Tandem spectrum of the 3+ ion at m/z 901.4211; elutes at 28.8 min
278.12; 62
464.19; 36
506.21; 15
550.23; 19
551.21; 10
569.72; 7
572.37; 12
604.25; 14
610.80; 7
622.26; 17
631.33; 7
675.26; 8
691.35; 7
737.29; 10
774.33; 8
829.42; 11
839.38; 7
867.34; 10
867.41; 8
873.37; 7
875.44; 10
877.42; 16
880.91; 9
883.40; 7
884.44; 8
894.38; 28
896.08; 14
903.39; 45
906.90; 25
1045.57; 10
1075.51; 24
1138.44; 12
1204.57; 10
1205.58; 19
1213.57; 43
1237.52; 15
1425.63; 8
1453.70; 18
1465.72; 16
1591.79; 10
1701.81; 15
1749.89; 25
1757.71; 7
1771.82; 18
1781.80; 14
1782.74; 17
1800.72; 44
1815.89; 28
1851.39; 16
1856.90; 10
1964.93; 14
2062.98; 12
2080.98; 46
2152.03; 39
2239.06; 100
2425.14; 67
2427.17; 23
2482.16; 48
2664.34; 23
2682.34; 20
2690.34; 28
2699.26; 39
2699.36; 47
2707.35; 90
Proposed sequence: [Carbamidomethyl]-YGWSADESGQVFIC[Carbamidomethyl]SQEESIKPK, 0.85; alternatively none of these, 0.15
Matched intensity: 41%
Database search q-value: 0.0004
Species: Mus musculus
Measured neutral mass: 2701.241 Da
Stretches of unproven order: E7-S8, G9-Q10, F12-I13, S15-E18, S19-K23
Interpreted peaks: 278.12 (b2) | 464.19 (b3) | 551.21 (b4) | 572.37 (y5) | 604.25 (b5-H2O) | 622.26 (b5) | 737.29 (b6) | 875.44 (y15++) | 1045.57 (y9) | 1138.44 (b10) | 1204.57 (y21-NH3++) | 1205.58 (y10) | 1237.52 (b11) | 1465.72 (y12) | 1749.89 (y15) | 2062.98 (y18-H2O) | 2080.98 (y18) | 2152.03 (y19) | 2239.06 (y20) | 2425.14 (y21) | 2482.16 (y22)

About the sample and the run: Sample species: Mus musculus. Conditions of this sample: material: bone marrow myeloma cells; treatment: immunoprecipitation with anti-YBX1 antibody; extract: YBX1 immunoprecipitate, in-gel trypsin digest. For digestion, trypsin was used. For these measurements the instrument was Q Exactive HF and fragmentation was done by CID.